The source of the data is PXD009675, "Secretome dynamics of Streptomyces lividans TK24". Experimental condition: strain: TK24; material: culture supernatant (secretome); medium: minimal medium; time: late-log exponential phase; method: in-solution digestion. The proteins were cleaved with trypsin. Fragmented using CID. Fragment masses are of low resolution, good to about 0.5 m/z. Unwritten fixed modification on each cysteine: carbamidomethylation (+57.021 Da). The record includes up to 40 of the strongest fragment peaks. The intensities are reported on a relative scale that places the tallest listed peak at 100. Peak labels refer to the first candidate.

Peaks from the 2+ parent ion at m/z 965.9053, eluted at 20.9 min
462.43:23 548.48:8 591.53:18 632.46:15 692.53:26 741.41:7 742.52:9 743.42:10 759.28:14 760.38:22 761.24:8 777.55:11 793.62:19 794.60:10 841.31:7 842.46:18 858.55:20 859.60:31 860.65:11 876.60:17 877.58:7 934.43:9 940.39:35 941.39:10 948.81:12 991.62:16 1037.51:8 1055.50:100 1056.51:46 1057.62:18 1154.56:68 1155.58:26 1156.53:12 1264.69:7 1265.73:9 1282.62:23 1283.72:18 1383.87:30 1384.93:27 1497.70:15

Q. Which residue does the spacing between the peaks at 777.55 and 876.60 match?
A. That is a gap of 99.05, so it matches valine (V) (residue mass 99.07).

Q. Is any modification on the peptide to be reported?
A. Yes, modified as follows: oxidation on M10.

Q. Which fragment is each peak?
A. 462.43 = y(4), 548.48 = b(5), 591.53 = y(5), 632.46 = b(6)-NH3, 692.53 = y(6), 760.38 = b(7)-NH3, 761.24 = b(7)-NH3 M+1, 777.55 = b(7), 793.62 = y(7), 794.60 = y(7) M+1, 858.55 = b(8)-H2O, 859.60 = b(8)-NH3, 860.65 = b(8)-NH3 M+1, 876.60 = b(8), 877.58 = b(8) M+1, 940.39 = y(8), 941.39 = y(8) M+1, 991.62 = b(9), 1037.51 = y(9)-H2O, 1055.50 = y(9), 1056.51 = y(9) M+1, 1154.56 = y(10), 1155.58 = y(10) M+1, 1264.69 = y(11)-H2O, 1265.73 = y(11)-NH3, 1282.62 = y(11), 1283.72 = y(11) M+1, 1383.87 = y(12), 1384.93 = y(12) M+1, 1497.70 = y(13)

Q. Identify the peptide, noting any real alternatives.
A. GNDFNTQVDM(ox)TTEGEEK (99%)

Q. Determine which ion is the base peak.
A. m/z 1055.50, ion y(9), the last 9 residues (DMTTEGEEK), charge 1+.